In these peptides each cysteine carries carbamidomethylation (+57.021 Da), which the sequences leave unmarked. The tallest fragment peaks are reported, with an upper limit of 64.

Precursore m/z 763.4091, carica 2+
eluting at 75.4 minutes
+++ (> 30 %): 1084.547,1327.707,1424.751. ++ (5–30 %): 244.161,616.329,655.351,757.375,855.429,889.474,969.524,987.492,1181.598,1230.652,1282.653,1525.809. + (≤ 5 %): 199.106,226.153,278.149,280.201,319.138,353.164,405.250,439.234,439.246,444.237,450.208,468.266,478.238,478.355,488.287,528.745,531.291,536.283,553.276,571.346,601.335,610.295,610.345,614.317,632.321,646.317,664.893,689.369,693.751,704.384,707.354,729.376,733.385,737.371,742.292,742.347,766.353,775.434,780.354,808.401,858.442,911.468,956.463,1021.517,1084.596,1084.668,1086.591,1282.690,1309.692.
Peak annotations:
  199.106 b2
  226.153 y2-H2O
  244.161 y2
  278.149 b3-H2O
  319.138 int. NGF
  405.250 int. PPPL
  439.234 int. PPLM
  488.287 b5-H2O
  553.276 int. PPLMN
  571.346 y5
  655.351 y12-H2O(2+)
  775.434 y7
  808.401 b8
  889.474 y8
  1230.652 y11
  1282.653 b12
  1309.692 y12-H2O
  1327.707 y12
  1424.751 y13
  1525.809 p
Candidate sequences:
1. TPPPLMNGFVLDPK, 99%
Elemental formula: C71H112N16O19S | Calculated mass: 1524.8010 Da | Explained intensity: 56%

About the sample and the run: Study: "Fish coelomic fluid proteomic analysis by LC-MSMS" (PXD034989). Protease used: trypsin. Mass spectrometer used: timsTOF Pro.